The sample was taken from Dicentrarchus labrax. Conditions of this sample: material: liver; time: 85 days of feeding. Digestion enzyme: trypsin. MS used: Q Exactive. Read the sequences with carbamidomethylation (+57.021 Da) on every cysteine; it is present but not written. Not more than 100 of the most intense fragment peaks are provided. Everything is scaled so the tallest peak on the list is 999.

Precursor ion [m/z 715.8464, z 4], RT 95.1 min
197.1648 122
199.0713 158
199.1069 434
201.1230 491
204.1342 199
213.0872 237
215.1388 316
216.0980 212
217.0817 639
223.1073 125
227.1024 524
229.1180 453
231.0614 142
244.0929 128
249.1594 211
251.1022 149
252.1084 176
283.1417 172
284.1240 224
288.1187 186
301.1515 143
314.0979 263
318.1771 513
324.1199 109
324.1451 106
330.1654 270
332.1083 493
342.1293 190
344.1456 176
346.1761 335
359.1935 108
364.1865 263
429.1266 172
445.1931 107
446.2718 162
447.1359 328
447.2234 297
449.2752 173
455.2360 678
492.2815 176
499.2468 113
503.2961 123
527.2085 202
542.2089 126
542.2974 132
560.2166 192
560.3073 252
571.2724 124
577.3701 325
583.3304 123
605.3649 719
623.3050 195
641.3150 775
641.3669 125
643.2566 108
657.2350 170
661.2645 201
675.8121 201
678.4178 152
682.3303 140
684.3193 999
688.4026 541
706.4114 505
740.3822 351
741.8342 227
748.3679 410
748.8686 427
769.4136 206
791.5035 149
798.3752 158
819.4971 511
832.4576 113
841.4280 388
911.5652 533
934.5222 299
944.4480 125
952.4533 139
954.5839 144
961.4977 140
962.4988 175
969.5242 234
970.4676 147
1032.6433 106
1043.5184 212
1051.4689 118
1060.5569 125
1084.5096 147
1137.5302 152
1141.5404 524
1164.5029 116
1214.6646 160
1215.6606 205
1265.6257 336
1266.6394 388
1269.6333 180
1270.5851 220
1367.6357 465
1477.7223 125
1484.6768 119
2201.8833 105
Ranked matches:
- KLSYITLDTDDIDPEGNETVWHNGK (confidence 99%)
Mods: none
Molecular formula: C125H190N32O45
Monoisotopic mass: 2859.3563 Da
Mass error: +0.1 ppm
Share of listed intensity explained: 52%
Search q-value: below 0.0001
Protein: Dimethylglycine dehydrogenase, mitochondrial (dmgdh, A0A8C4DC00)
Residues: 776-800
Species: Dicentrarchus labrax
Observed mass: 2859.356 Da
Fragment ions: y2 (204.1342), y3 (318.1771), y4 (455.2360), y5 (641.3150), y6 (740.3822), y7 (841.4280), y8 (970.4676), y9 (1084.5096), y10 (1141.5404), y10^2+ (571.2724), y11 (1270.5851), y12 (1367.6357), y12^2+ (684.3193), y13^2+ (741.8342), y14^2+ (798.3752), b4 (492.2815), b5 (605.3649), b6 (706.4114), b7 (819.4971), b8 (934.5222), b11 (1265.6257), y3-NH3 (301.1515), y12-NH3^2+ (675.8121), b6-H2O (688.4026), a5 (577.3701), a6 (678.4178), a7 (791.5035), internal PEG (284.1240), internal DTD-H2O (314.0979), internal DPE-H2O (324.1199), internal TLD (330.1654), internal DTD (332.1083), internal DPE (342.1293), internal DDI (344.1456), internal LSY-H2O (346.1761), internal LSY (364.1865), internal LDTD (445.1931), internal DTDD (447.1359), internal PEGNE (527.2085), b11 isotope (1266.6394)